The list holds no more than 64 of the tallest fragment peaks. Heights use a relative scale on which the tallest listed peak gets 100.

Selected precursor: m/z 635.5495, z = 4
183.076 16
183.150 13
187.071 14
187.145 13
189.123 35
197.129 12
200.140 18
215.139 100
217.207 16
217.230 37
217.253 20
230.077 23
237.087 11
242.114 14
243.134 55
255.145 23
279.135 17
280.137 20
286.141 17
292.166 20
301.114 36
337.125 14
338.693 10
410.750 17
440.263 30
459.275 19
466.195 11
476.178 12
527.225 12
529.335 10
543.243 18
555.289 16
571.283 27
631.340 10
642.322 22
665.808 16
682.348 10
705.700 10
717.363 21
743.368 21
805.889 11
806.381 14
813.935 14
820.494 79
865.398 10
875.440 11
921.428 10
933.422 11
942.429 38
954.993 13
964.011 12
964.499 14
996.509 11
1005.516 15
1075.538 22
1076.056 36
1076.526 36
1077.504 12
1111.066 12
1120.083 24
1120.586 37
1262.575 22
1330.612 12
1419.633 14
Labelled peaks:
ion	m/z
y2	255.145
y4	440.263
y5	555.289
y6	642.322
y7	743.368
y11	1262.575
y14^2	805.889
y17^2	942.429
b2	243.134
b5	543.243
y17-H2O^2	933.422
a2	215.139
int ADN	301.114
Peptide candidates:
1. LEADNIGTDGYKWGFETSDGKVH, probability 90%
Mass error: +1.0 ppm
Matched intensity: 30%
Bond coverage: 10 of 22
Neutral mass: 2538.169 Da

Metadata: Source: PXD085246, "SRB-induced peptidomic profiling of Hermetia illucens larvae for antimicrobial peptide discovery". This sample is of Hermetia illucens origin. Conditions of this sample: material: whole larvae; time: fifth-instar larvae, 24 h after challenge; treatment: untreated control; extract: 8 M urea lysate, ultrafiltration filtrate (peptides). Note that the peptides were measured with no protease digestion. Run on Q Exactive HF-X, fragmented with HCD.